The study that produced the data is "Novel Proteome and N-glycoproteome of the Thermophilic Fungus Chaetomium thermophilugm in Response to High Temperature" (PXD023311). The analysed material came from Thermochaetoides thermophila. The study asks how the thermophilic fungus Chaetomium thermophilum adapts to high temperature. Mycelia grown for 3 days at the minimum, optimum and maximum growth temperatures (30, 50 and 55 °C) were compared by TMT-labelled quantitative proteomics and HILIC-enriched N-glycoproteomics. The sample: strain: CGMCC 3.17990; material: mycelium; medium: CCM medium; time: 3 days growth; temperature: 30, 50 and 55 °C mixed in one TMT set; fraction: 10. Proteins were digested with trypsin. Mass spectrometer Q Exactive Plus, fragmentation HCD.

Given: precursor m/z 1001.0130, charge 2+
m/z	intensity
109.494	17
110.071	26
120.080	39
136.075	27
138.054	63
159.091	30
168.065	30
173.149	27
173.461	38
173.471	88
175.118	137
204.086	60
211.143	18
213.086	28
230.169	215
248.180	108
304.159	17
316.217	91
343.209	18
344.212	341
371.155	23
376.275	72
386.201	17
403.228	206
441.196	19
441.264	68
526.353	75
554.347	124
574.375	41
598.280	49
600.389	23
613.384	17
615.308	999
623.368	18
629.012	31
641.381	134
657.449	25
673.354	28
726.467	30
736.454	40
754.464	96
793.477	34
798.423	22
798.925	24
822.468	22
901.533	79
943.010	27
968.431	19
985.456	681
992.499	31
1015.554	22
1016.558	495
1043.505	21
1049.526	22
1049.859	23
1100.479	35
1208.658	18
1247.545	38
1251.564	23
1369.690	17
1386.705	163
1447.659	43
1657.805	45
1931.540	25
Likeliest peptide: [TMT6plex]-NPISLFDPSADPDVER
Estimated confidence: fairly high
PTMs: a TMT 6/10/11-plex tag on the N-terminus | Elemental formula: C85[13C]4H138N21[15N]O30 | Calculated monoisotopic mass: 2000.0054 Da | Mass error: +3.0 ppm | Cleavages seen: 11 of 15 | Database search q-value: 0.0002 | Measured neutral mass: 2000.011 Da | Residues the ladder does not order: P8-D11, P12-D13
Peak identities: 615.31 = y5+, 985.46 = y9+, 1016.56 = b7+, 344.21 = b1+, 230.17 = intact tag, 403.23 = y3+, 1386.71 = b11+, 175.12 = y1+, 641.38 = b4+, 554.35 = b3+, 754.46 = b5+, 316.22 = a1+, 901.53 = b6+, 526.35 = a3+, 441.26 = b2+, 598.28 = y5-NH3+, 1657.81 = y15+, 1447.66 = y13+, 736.45 = b5-H2O+, 120.08 = imm(F), 1247.55 = y11+, 1100.48 = y10+, 992.50 = prec-NH3++, 726.47 = a5+, 673.35 = int(PISLFD), 213.09 = int(DP), 371.16 = int(DPSA), 441.20 = int(PDVE), 968.43 = y9-NH3+, 211.14 = int(PI), 623.37 = b4-H2O+, 304.16 = y2+, 613.38 = a4+, 1369.69 = b11-NH3+, 386.20 = y3-NH3+